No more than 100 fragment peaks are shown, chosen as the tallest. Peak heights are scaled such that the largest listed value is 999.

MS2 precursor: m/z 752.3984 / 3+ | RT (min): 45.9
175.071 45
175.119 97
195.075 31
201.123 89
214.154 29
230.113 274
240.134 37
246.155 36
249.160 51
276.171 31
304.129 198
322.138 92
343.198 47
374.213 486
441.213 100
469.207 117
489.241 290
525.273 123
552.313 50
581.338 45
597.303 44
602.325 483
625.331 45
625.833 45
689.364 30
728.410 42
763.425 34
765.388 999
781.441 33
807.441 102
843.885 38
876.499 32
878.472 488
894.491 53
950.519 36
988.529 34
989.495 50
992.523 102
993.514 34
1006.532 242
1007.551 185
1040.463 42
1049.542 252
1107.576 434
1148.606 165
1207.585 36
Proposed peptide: SSFFKPIGQGVTQLYLDGAAR
Match probability: 99%
Could also be: nothing close
Modifications: none; Formula: C103H159N27O30; Calculated monoisotopic mass: 2254.1746 Da; Intensity explained: 88%; Bond coverage: 16 of 20; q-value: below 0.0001; Protein: DmX-like protein 2 (NEZAVI_LOCUS7376, A0A9P0H937); Precursor neutral mass: 2254.173 Da
Labelled peaks: y7 = 765.388; y8 = 878.472; y4 = 374.213; y6 = 602.325; y10 = 1107.576; y5 = 489.241; TQ internal = 230.113; b10 = 1049.542; y9 = 1006.532; b3-H2O = 304.129; b11 = 1148.606; b10^2+ = 525.273; b4 = 469.207; b7 = 807.441; b9 = 992.523; a4 = 441.213; y1 = 175.119; b3 = 322.138; VT internal = 201.123; y9-NH3 = 989.495; PIGQGV internal = 552.313; TQL internal = 343.198; b12^2+ iso1 = 625.833; b2 = 175.071; b12^2+ = 625.331; b5 = 597.303; y2 = 246.155; y9-H2O = 988.529; FK internal = 276.171; b13^2+ = 689.364

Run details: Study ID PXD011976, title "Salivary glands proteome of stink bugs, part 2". organism=Nezara viridula. Recorded for this sample: material: salivary glands; sex and stage: mature female; extract: soluble protein extract, trypsin digest. Protein cleavage by trypsin. MS/MS acquired on Q Exactive Plus.